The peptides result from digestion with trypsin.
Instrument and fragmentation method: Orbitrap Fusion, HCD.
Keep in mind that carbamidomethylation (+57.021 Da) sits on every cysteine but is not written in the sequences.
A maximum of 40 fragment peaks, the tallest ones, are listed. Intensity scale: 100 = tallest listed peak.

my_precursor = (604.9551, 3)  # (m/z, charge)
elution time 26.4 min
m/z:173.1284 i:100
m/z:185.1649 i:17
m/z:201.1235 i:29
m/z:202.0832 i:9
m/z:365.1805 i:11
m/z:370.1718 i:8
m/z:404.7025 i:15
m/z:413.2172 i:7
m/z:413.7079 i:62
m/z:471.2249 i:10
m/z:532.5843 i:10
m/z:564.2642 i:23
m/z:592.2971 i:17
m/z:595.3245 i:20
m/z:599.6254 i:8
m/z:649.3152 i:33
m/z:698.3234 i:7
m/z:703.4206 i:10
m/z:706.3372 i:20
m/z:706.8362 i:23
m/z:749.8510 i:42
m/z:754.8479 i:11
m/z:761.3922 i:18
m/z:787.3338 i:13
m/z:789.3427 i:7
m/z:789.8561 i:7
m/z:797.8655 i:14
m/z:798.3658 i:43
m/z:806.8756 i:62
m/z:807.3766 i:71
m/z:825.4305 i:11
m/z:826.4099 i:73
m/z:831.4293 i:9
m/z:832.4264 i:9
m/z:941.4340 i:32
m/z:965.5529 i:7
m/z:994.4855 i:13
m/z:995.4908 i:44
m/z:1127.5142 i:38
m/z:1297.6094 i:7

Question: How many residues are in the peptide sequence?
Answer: Length: 17 residues.

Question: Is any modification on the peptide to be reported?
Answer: Yes, it has deamidation on Q13.

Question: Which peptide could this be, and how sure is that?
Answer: SLNSNGLWDPHGQ[Deamidated]TASK
Confidence in the match: probable
Could also be: -

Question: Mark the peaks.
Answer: y6 at 592.30, y7²⁺ +H at 365.18, y8 +P at 826.41, y8²⁺ at 413.71, y9 +D at 941.43, y9²⁺ at 471.22, y10 +W at 1127.51, y10²⁺ at 564.26, y12 +GL at 1297.61, y12²⁺ at 649.32, y13²⁺ +N at 706.34, y14²⁺ +S at 749.85, y15²⁺ +N at 806.88, b2 +SL at 201.12, b14²⁺ at 754.85, y8-H2O²⁺ at 404.70, y15-H2O²⁺ at 797.87, y15-NH3²⁺ at 798.37, a2 at 173.13, int. NS at 202.08, y13²⁺ 13C at 706.84, y15²⁺ 13C at 807.38